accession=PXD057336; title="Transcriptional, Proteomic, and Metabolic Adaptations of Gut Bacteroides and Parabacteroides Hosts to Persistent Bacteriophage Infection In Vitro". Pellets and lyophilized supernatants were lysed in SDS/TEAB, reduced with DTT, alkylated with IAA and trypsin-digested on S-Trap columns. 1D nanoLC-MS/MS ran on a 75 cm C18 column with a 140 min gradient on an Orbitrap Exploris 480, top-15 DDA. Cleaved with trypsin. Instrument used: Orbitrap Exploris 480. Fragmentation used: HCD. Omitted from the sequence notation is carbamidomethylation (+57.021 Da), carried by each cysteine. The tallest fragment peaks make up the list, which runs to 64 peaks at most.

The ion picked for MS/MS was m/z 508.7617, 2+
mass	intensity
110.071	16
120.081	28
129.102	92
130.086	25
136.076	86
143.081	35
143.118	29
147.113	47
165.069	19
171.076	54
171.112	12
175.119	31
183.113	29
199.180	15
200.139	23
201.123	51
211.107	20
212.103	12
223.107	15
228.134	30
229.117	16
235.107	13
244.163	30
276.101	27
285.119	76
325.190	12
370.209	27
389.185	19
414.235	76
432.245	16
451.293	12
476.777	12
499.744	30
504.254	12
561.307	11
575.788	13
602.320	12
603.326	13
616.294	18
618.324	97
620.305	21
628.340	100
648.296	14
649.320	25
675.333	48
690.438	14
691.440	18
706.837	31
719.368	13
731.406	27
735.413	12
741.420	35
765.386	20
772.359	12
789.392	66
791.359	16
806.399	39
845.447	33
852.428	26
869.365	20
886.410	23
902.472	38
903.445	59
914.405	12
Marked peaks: 147.113 y1 | 432.245 y4 | 618.324 y5 | 789.392 y7 | 228.134 b2 | 129.102 y1-18 | 130.086 y1-17 | 414.235 y4-18 | 772.359 y7-17 | 886.410 y8-17 | 211.107 b2-17 | 200.139 a2
Putative peptide: LNNGWDAVK
Posterior probability: 99%
PTMs: none | Chemical formula: C45H69N13O14 | Monoisotopic mass: 1015.5087 Da | Cleavages seen: 4 of 8 | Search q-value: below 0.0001 | Measured neutral mass: 1015.509 Da | Order not shown by the fragments: L1-N2, N3-G4, D6-V8